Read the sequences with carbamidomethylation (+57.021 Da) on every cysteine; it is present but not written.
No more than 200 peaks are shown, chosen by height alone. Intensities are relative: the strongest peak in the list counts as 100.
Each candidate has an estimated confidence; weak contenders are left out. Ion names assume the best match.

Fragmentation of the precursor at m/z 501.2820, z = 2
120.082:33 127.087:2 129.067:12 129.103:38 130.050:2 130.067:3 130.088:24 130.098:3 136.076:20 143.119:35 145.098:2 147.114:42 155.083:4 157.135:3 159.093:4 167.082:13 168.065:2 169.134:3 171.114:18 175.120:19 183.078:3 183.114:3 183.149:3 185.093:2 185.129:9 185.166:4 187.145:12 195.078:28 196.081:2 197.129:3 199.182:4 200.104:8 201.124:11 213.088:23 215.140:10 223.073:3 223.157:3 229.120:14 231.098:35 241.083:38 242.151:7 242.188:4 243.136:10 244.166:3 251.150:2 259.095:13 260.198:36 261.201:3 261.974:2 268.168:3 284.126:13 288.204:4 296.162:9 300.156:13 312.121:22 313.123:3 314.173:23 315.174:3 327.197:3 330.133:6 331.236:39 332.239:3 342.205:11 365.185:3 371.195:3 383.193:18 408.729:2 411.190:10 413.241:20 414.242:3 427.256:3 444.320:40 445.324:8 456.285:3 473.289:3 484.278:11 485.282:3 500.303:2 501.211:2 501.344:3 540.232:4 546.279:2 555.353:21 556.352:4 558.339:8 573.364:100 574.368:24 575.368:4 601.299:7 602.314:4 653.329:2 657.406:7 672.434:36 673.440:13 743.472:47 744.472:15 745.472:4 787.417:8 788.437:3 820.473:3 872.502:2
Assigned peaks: y(1) = 147.114; y(2) = 260.198; y(3) = 331.236; y(4) = 444.320; y(5) = 573.364; y(6) = 672.434; y(7) = 743.472; b(2) = 259.095; b(3) = 330.133; y(1)-H2O = 129.103; y(1)-NH3 = 130.088; y(2)-H2O = 242.188; y(5)-H2O = 555.353; b(2)-H2O = 241.083; b(3)-H2O = 312.121; b(4)-H2O = 411.190; b(5)-H2O = 540.232; a(2) = 231.098; internal-AV-CO = 143.119; internal-LA-CO = 157.135; internal-AV = 171.114; internal-LA = 185.129; internal-VE-CO = 201.124; internal-EL-CO = 215.140; internal-VE = 229.120; internal-EL = 243.136; internal-ELA-H2O = 296.162; internal-EAV = 300.156; internal-ELA = 314.173; internal-VEL = 342.205; internal-AVEL = 413.241; internal-ELAL = 427.256; y(2)+i = 261.201; b(3)-H2O+i = 313.123; internal-ELA+i = 315.174; y(3)+i = 332.239; internal-AVEL+i = 414.242; y(4)+i = 445.324; y(5)-H2O+i = 556.352; y(5)+i = 574.368; y(5)+2i = 575.368; y(6)+i = 673.440; y(7)+i = 744.472; y(7)+2i = 745.472
Call: EEAVELALK (very strong, 99%)
Mods: none; Calculated monoisotopic mass: 1000.5441 Da; Precursor mass error: +5.4 ppm; Matched intensity: 70%; Cleavages seen: 7 of 8; Protein: Proteasome subunit alpha type-4-A (PAC1, O81148); Protein positions: 186-194; Residues the ladder does not order: none

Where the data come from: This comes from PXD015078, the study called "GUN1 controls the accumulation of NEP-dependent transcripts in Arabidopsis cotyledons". Sample species: Arabidopsis thaliana. Conditions of this sample: strain: Col-0; genotype: wild type; material: seedlings (cotyledons); treatment: lincomycin; time: 6 days after sowing; extract: soluble protein fraction. Digestion was done with trypsin. The mass spectrometer was Q Exactive.